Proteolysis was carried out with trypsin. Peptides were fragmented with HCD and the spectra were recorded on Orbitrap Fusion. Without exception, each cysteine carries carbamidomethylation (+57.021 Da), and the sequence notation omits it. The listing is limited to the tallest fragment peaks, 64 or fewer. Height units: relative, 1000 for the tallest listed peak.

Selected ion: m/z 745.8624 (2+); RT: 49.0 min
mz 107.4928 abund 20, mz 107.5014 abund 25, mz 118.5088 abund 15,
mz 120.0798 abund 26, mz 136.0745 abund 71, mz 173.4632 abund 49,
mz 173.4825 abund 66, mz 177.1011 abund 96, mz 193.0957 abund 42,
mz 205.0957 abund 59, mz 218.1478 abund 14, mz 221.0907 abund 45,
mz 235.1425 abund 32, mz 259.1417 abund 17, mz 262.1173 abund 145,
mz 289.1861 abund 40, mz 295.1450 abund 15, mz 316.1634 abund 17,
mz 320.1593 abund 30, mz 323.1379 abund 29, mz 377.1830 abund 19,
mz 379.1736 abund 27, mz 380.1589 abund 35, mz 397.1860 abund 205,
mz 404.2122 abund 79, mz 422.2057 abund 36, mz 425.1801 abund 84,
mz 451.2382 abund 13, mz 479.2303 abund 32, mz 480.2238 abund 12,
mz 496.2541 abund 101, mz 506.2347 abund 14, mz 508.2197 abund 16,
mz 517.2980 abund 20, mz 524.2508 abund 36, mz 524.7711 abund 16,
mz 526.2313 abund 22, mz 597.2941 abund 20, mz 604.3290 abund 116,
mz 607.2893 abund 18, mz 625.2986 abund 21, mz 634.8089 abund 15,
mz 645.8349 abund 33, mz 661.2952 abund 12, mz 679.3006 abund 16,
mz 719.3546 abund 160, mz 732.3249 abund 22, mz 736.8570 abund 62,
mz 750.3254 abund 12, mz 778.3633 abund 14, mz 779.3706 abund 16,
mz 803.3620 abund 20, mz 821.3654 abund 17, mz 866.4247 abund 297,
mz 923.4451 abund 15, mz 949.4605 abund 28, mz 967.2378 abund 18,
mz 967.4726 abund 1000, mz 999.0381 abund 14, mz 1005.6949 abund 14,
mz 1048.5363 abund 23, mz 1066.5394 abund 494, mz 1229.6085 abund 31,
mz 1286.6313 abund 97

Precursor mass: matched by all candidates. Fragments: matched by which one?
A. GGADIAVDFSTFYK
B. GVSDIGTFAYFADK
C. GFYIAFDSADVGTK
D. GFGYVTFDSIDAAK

Answer: D, GFGYVTFDSIDAAK.

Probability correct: 0.99
Marked peaks: {"F immonium": 120.0798, "Y immonium": 136.0745, "a2": 177.1011, "internal-GY-CO": 193.0957, "b2": 205.0957, "y2": 218.1478, "internal-GY": 221.0907, "b3": 262.1173, "y3": 289.1861, "internal-GYV": 320.1593, "a4": 397.1860, "y4": 404.2122, "b4": 425.1801, "a5": 496.2541, "b5-H2O": 506.2347, "y5": 517.2980, "b5": 524.2508, "y10-H2O^2+": 524.7711, "y6": 604.3290, "b6-H2O": 607.2893, "b6": 625.2986, "y12-H2O^2+": 634.8089, "y7": 719.3546, "prec-H2O^2+": 736.8570, "y8": 866.4247, "y9-H2O": 949.4605, "y9": 967.4726, "y10-H2O": 1048.5363, "y10": 1066.5394, "y11": 1229.6085, "y12": 1286.6313}